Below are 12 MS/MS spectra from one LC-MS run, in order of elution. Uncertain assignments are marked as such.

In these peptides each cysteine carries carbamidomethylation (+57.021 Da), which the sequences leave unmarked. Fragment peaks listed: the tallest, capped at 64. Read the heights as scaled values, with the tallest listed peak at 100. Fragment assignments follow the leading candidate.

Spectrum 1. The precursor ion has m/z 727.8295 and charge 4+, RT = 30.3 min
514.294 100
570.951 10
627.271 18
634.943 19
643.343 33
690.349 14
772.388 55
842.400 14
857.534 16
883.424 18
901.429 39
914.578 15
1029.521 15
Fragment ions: 514.294 [y4] | 643.343 [y5 +E] | 772.388 [y6 +E] | 901.429 [y7 +E] | 883.424 [y7-H2O]
Proposed peptide: KVS[Phospho]MGKPDPLRDSGTDDQEEEPLER [30%] or KVSMGKPDPLRDS[Phospho]GTDDQEEEPLER [20%] or KVSMGKPDPLRDSGT[Phospho]DDQEEEPLER [10%]

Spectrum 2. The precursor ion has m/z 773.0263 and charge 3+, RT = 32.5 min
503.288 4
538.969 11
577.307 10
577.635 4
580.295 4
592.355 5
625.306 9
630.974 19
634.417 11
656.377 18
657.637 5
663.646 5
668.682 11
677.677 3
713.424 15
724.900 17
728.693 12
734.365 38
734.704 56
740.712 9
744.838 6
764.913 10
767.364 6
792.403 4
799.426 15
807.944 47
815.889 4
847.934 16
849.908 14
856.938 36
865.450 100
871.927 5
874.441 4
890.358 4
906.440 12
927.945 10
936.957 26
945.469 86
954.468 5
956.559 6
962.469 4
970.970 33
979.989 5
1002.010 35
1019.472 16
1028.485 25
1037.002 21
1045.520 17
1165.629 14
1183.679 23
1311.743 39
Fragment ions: 503.288 [y4] | 713.424 [y6 +PL] | 956.559 [y8 +SR] | 1183.679 [y10 +NL] | 592.355 [y10²⁺] | 1311.743 [y11 +Q] | 656.377 [y11²⁺] | 724.900 [y12²⁺ +H] | 856.938 [y14²⁺ +S[Phospho]P] | 764.913 [y13-NH3²⁺] | 807.944 [y14-H3PO4²⁺] | 847.934 [y14-H2O²⁺] | 865.450 [y15-H3PO4²⁺] | 945.469 [y16-H3PO4²⁺] | 1002.010 [y17-H3PO4²⁺] | 1045.520 [y18-H3PO4²⁺] | 979.989 [b17-H3PO4²⁺] | 1037.002 [b18-H3PO4²⁺] | 767.364 [precursor-NH3³⁺]
Proposed peptide: ESLCDS[Phospho]PHQNLSRPLLENK [99%]
Mods: phosphorylation on S6
Precursor mass error: +0.0 ppm
Order not shown by the fragments: E1-D5, S6-P7, N10-L11, S12-R13, P14-L15, L16-K19

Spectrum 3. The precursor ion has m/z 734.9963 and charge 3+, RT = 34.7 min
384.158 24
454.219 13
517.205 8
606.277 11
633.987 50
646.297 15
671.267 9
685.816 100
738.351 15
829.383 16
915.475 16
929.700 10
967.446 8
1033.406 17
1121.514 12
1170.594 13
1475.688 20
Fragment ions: 606.277 [y5] | 915.475 [y8 +PLV] | 1170.594 [y11 +PGT] | 1033.406 [b9]
Proposed peptide: TPESQPDT[Phospho]PPGTPLVSQDEK [30%] or T[Phospho]PESQPDTPPGTPLVSQDEK [15%] or TPES[Phospho]QPDTPPGTPLVSQDEK [10%]

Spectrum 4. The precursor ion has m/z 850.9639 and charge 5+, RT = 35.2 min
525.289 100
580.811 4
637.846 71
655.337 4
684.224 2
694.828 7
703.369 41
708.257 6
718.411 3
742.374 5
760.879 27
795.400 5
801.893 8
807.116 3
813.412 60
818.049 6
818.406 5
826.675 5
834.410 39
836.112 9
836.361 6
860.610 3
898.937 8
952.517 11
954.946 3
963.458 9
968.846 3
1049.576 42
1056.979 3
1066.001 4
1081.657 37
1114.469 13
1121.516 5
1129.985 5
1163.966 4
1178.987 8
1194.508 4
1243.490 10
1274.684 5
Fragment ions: 718.411 [y6] | 952.517 [y8 +PH] | 1049.576 [y9 +P] | 525.289 [y9²⁺] | 1274.684 [y11 +PQ] | 637.846 [y11²⁺] | 703.369 [y12²⁺ +M] | 760.879 [y13²⁺ +D] | 834.410 [y14²⁺ +F] | 898.937 [y15²⁺ +E] | 963.458 [y16²⁺ +E] | 655.337 [b7] | 742.374 [b8 +S] | 813.412 [b9 +A] | 580.811 [y10-NH3²⁺] | 954.946 [y16-NH3²⁺] | 795.400 [b9-H2O] | 1178.987 [b23-H3PO4²⁺] | 1243.490 [b24-H3PO4²⁺]
Proposed peptide: GSGEKPVSAPGDDTES[Phospho]LHS[Phospho]QGEEEFDMPQPPHGHVLHR [40%] or GSGEKPVSAPGDDT[Phospho]ESLHS[Phospho]QGEEEFDMPQPPHGHVLHR [25%] or GSGEKPVSAPGDDT[Phospho]ES[Phospho]LHSQGEEEFDMPQPPHGHVLHR [20%]

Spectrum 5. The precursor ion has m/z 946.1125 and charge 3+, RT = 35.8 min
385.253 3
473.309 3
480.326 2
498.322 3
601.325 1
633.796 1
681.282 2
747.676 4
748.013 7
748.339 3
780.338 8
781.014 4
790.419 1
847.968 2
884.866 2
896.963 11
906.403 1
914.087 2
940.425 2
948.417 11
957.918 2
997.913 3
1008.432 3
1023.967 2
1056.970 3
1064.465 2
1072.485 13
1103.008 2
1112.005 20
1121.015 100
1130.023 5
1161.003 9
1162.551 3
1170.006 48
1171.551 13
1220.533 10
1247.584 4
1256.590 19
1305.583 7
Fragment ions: 473.309 [y4] | 1008.432 [y19²⁺] | 1170.006 [y22²⁺ +PPE] | 1220.533 [y23²⁺ +T] | 1305.583 [y25²⁺ +GL] | 1023.967 [y20-H3PO4²⁺] | 1072.485 [y21-H3PO4²⁺] | 1121.015 [y22-H3PO4²⁺] | 1161.003 [y22-H2O²⁺] | 1171.551 [y23-H3PO4²⁺] | 1256.590 [y25-H3PO4²⁺]
Proposed peptide: LLGLTPPEGGAGDRSEEEASS[Phospho]TEKPTK [35%] or LLGLTPPEGGAGDRSEEEAS[Phospho]STEKPTK [20%] or LLGLTPPEGGAGDRSEEEASST[Phospho]EKPTK [20%] or LLGLTPPEGGAGDRS[Phospho]EEEASSTEKPTK [10%]

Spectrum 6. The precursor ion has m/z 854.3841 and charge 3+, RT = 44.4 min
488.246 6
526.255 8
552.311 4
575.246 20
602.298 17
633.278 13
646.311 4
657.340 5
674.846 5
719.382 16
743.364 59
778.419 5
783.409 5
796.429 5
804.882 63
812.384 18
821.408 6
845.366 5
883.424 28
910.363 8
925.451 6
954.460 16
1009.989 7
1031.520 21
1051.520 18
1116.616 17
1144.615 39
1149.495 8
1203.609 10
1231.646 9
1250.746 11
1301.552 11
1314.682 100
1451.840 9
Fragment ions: 488.246 [y4] | 646.311 [y6 +SA] | 743.364 [y7 +P] | 910.363 [y8 +S[Phospho]] | 1149.495 [y11 +PAA] | 575.246 [y11²⁺] | 719.382 [b7] | 1031.520 [b10 +PSQ] | 1144.615 [b11 +L] | 1231.646 [b12 +S] | 812.384 [y8-H3PO4] | 883.424 [y9-H3PO4] | 954.460 [y10-H3PO4] | 1051.520 [y11-H3PO4] | 526.255 [y11-H3PO4²⁺] | 1314.682 [b13-H3PO4] | 1116.616 [a11]
Proposed peptide: SGLAFSRPSQLST[Phospho]PAAS[Phospho]PSASEPR [80%] or SGLAFSRPSQLS[Phospho]TPAAS[Phospho]PSASEPR [10%]

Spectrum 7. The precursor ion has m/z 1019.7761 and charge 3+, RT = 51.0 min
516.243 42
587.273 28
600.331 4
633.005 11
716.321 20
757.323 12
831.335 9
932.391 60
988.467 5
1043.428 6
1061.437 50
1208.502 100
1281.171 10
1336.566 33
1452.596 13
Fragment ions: 516.243 [y4] | 587.273 [y5 +A] | 716.321 [y6 +E] | 831.335 [y7 +D] | 932.391 [y8 +T] | 1061.437 [y9 +E] | 1208.502 [y10 +F] | 1336.566 [y12 +GA] | 1043.428 [y9-H2O]
Proposed peptide: IKGSS[Phospho]PGIQDTLEAEDGAFETDEAPEDR [65%] or IKGS[Phospho]SPGIQDTLEAEDGAFETDEAPEDR [15%] or IKGSSPGIQDT[Phospho]LEAEDGAFETDEAPEDR [5%]

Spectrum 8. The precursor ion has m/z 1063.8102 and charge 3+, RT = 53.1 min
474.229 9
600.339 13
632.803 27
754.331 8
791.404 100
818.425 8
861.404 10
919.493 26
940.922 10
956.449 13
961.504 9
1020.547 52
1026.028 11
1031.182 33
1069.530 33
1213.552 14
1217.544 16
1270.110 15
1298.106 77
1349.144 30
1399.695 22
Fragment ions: 791.404 [y8] | 919.493 [y9 +K] | 1020.547 [y10 +T] | 961.504 [y19²⁺] | 1026.028 [y20²⁺ +E] | 1069.530 [y21²⁺ +S] | 1217.544 [y23²⁺ +S[Phospho]E] | 1298.106 [y26-H3PO4²⁺]
Proposed peptide: FFTTGSDS[Phospho]ESESSLSGEELVTKPVGGNYGK [35%] or FFTTGS[Phospho]DSESESSLSGEELVTKPVGGNYGK [30%] or FFTTGSDSES[Phospho]ESSLSGEELVTKPVGGNYGK [5%]

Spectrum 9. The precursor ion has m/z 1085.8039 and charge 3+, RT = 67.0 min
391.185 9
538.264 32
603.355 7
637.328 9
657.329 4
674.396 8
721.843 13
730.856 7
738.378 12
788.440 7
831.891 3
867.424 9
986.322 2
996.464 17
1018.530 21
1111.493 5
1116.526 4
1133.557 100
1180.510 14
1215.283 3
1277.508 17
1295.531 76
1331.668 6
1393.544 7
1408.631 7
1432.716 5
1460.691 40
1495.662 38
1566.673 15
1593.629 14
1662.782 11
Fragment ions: 538.264 [y4] | 637.328 [y5 +V] | 738.378 [y6 +T] | 867.424 [y7 +E] | 996.464 [y8 +E] | 1111.493 [y9 +D] | 1593.629 [y13] | 603.355 [b5] | 674.396 [b6 +A] | 788.440 [b7 +N] | 1018.530 [b9 +TE] | 1133.557 [b10 +D] | 1331.668 [b12 +PT] | 1460.691 [b13 +E] | 730.856 [b13²⁺] | 1662.782 [b15 +MA] | 831.891 [b15²⁺] | 1180.510 [y10-H3PO4] | 1295.531 [y11-H3PO4] | 1408.631 [y12-H3PO4] | 1495.662 [y13-H3PO4] | 1566.673 [y14-H3PO4] | 1116.526 [b10-NH3] | 657.329 [b12-H2O²⁺] | 721.843 [b13-H2O²⁺]
Proposed peptide: RYGLLANTEDPTEMASLDS[Phospho]DEETVFESR [99%]
Mods: phosphorylation on S19
Precursor mass error: -2.0 ppm
Order not shown by the fragments: R1-L5, T8-E9, P11-T12, M14-A15, S16-S19, F25-R28

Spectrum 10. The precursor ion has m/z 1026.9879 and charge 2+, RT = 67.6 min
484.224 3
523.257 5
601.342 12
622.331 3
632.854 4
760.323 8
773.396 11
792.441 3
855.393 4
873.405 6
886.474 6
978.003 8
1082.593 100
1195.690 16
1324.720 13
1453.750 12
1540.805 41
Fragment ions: 601.342 [y5] | 773.396 [y7 +GD] | 886.474 [y8 +L] | 1082.593 [y10 +PV] | 1195.690 [y11 +L] | 1324.720 [y12 +E] | 1453.750 [y13 +E] | 1540.805 [y14 +S] | 760.323 [b7-H3PO4] | 873.405 [b8-H3PO4] | 978.003 [precursor-H3PO4²⁺]
Proposed peptide: S[Phospho]PTFSEELPVLGDGQQLR [85%]
Mods: phosphorylation on S1
Precursor mass error: +2.3 ppm
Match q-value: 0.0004
Order not shown by the fragments: S1-F4, P9-V10, G12-D13, G14-R18

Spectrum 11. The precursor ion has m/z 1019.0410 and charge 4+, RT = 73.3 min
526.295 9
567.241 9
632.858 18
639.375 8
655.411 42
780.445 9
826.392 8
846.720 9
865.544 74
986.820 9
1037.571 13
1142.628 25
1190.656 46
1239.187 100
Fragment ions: 655.411 [y6] | 865.544 [y8 +PL] | 1190.656 [y22²⁺] | 1239.187 [y23²⁺ +P] | 526.295 [b6] | 639.375 [b7 +L] | 1037.571 [b11]
Proposed peptide: AAALQALQAQAPTS[Phospho]PPPPPPPLKAEQEEEGLPLPLANIK [50%] or AAALQALQAQAPT[Phospho]SPPPPPPPLKAEQEEEGLPLPLANIK [5%]

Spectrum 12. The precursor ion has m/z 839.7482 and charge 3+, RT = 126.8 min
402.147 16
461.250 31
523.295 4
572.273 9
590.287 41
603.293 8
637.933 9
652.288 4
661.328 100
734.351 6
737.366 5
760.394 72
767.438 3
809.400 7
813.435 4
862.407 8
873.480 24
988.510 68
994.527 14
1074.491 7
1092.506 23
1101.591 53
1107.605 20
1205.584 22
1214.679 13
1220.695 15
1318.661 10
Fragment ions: 461.250 [y4] | 590.287 [y5 +E] | 661.328 [y6 +A] | 760.394 [y7 +V] | 873.480 [y8 +L] | 988.510 [y9 +D] | 1101.591 [y10 +L] | 1214.679 [y11 +L] | 572.273 [y5-H2O] | 734.351 [b7-H3PO4] | 862.407 [b8-H3PO4] | 1092.506 [b10-H3PO4] | 1205.584 [b11-H3PO4] | 1318.661 [b12-H3PO4]
Proposed peptide: S[Phospho]ASLLS[Phospho]LQTELLLDLVAEAQSR [40%] or S[Phospho]AS[Phospho]LLSLQTELLLDLVAEAQSR [35%] or SAS[Phospho]LLS[Phospho]LQTELLLDLVAEAQSR [15%]

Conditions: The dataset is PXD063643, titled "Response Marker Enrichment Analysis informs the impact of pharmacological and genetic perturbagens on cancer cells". This sample is of Homo sapiens origin. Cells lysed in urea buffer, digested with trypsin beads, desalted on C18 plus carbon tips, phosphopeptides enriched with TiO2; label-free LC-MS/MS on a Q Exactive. Sample details: strain: HL-60; material: acute myeloid leukaemia cell line cells; health: acute myeloid leukaemia; treatment: cytarabine; dose: 2 µM; time: 2 h; extract: phosphopeptide enrichment (TiO2). The protein sample was treated with trypsin for digestion. The measurements were made on Q Exactive.